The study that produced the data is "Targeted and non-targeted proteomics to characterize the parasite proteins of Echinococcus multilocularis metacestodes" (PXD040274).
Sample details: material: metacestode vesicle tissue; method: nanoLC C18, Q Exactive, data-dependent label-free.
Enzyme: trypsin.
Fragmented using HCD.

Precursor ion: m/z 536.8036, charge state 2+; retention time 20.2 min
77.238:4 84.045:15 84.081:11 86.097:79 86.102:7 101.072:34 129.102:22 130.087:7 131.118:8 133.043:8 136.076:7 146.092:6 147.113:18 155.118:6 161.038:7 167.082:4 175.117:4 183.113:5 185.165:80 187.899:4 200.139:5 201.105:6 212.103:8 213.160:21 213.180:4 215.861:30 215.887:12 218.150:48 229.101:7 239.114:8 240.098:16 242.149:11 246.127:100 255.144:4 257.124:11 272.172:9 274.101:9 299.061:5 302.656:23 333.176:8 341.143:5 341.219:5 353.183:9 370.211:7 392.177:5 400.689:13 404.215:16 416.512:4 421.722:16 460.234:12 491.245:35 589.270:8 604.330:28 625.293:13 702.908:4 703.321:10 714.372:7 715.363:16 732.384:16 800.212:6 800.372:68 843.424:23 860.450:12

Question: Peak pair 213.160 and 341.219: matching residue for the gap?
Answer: A difference of 128.059 is observed; it matches glutamine (Q), residue mass 128.059.

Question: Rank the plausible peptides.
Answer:
#1 VLQQLSADAK 99%

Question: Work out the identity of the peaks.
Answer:
imm(Q-17) 84.045
imm(K-17) 84.081
imm(L/I) 86.097
imm(Q) 101.072
y1-18 129.102
y1-17 130.087
y1 147.113
a2 185.165
y2-18 200.139
b2 213.160
y2 218.150
internal-LQ 242.149
y5^2+ 246.127
internal-QQ 257.124
internal-SAD 274.101
y3 333.176
b3 341.219
internal-LQQ 370.211
y4 404.215
y8-18^2+ 421.722
y5 491.245
y6 604.330
y7-18 714.372
y7-17 715.363
y7 732.384
y8-17 843.424
y8 860.450

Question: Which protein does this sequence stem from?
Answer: Ubiquitin carboxyl-terminal hydrolase (A0A068Y7V6), residues 224 to 233.

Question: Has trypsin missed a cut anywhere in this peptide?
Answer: None were missed.

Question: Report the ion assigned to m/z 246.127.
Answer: The peak at m/z 246.127 is y5^2+: the last 5 residues (SADAK), charge 2+.

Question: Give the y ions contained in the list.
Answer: y1, y2, y3, y4, y5, y6, y7 and y8.